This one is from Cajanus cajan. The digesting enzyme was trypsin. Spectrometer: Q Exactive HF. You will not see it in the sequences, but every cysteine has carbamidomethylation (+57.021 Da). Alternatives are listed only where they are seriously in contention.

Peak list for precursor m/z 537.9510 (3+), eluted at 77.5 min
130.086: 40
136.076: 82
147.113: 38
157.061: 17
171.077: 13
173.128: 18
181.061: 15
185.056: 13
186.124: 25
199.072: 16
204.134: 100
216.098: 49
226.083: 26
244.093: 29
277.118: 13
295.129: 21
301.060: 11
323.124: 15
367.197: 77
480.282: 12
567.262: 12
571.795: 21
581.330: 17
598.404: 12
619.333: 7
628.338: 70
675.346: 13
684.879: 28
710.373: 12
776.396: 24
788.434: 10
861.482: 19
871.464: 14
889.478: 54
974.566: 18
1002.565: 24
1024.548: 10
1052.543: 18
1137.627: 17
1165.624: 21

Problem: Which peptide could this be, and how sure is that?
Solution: NEIIRFEETLYGK (confidence 0.99)

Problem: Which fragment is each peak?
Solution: y1 = 147.113, y2 = 204.134, y3 = 367.197, y4 = 480.282, y5 = 581.330, y6 = 710.373, y9(2+) = 571.795, y10(2+) = 628.338, y11(2+) = 684.879, b2 = 244.093, y1-NH3 = 130.086, y2-H2O = 186.124, y10-H2O(2+) = 619.333, b2-H2O = 226.083, a2 = 216.098, internal FE = 277.118, Y immonium = 136.076

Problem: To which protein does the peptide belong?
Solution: Sedoheptulose-1,7-bisphosphatase, chloroplastic (KK1_020103, A0A151U993), residues 362 to 374.

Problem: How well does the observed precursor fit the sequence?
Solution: Compared with the calculated m/z (537.9508), the error amounts to +0.5 ppm.